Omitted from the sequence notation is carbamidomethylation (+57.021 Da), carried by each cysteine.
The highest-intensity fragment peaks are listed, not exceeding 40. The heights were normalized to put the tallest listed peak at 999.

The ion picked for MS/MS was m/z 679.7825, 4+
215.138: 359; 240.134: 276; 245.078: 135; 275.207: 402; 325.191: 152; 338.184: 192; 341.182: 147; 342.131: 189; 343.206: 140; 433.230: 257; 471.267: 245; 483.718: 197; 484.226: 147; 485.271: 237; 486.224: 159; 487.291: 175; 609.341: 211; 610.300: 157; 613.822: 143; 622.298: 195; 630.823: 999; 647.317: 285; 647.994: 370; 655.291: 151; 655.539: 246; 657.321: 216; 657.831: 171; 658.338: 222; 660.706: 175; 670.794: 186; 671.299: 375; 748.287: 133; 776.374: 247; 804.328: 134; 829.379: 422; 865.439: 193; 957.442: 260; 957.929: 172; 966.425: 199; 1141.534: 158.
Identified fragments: {"y3 +PAR": 343.206, "y4 +Q": 471.267, "y6 +AD": 657.321, "y8 +GD": 829.379, "y9 +H": 966.425, "y9^2": 483.718, "b5^2": 325.191, "b7 +TD": 865.439, "b7^2": 433.230, "y14-98^2": 748.287, "p-98^4": 655.291, "p-98^4 isotope": 655.539}
Suggested sequence: LHRIETDEES[+79.9663]CDNAHGDADQPAR [probable, 90%]
Elemental formula: C104H163N36O46PS | Precursor error: +1.0 ppm | Backbone bonds with an ion: 7 of 22 | Species: Mus musculus | Precursor neutral mass: 2715.101 Da | Order not shown by the fragments: L1-E5, T6-D7, E8-A14, G16-D17, A18-D19, P21-R23

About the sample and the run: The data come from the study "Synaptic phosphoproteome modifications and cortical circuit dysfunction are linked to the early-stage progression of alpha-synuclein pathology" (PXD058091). Origin (species): Mus musculus. Mice were injected in the cortex or striatum with mouse alpha-synuclein preformed fibrils (PFFs) or monomeric alpha-synuclein as control to model early synucleinopathy. Phosphoproteomics of sensorimotor cortex homogenates 3 months post-injection compares PFF- versus monomer-injected animals for each injection site. Recorded for this sample: strain: C57; material: sensorimotor cortex homogenate; treatment: alpha-synuclein preformed fibrils; time: 3 months post-injection; extract: phosphopeptide enrichment (PolyMAC). enzyme=trypsin. Run on Orbitrap Fusion Lumos, fragmented with HCD.